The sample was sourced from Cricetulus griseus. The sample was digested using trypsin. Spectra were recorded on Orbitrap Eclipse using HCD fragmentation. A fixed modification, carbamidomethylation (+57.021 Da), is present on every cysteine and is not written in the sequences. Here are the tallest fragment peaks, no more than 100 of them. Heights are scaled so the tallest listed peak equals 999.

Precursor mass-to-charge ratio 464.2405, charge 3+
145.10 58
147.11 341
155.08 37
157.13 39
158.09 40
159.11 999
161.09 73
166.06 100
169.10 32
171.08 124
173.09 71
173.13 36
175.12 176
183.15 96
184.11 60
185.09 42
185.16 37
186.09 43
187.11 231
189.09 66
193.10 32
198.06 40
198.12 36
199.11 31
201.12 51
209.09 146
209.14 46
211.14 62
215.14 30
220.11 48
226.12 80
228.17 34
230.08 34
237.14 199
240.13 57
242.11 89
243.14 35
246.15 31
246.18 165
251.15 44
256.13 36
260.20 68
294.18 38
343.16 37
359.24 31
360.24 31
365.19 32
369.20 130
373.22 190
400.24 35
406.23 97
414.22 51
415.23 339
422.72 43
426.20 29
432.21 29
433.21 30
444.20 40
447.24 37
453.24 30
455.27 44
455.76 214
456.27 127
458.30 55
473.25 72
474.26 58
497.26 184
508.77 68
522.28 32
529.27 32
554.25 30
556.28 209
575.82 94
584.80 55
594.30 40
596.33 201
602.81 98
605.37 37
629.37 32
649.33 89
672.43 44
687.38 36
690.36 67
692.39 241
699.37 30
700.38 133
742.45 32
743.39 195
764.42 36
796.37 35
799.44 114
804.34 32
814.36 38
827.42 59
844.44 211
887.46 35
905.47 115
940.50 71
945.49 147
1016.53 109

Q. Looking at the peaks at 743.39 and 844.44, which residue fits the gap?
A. The gap is 101.05, which matches threonine (T), residue mass 101.05.

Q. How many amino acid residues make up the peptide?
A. 13 residues long.

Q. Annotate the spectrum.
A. 175.12 [y1], 369.20 [y3], 497.26 [y4], 596.33 [y5], 743.39 [y6], 844.44 [y7], 422.72 [y7^2], 945.49 [y8], 473.25 [y8^2], 1016.53 [y9], 508.77 [y9^2], 602.81 [y11^2], 187.11 [b2], 158.09 [y1-NH3], 827.42 [y7-NH3], 169.10 [b2-H2O], 256.13 [b3-H2O], 159.11 [a2]

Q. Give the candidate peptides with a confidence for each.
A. SVSTATTFVQGHR
Confidence: 99%

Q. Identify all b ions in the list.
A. b2.

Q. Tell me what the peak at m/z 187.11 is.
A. The ion b2 accounts for m/z 187.11: the first 2 residues (SV), charge 1+.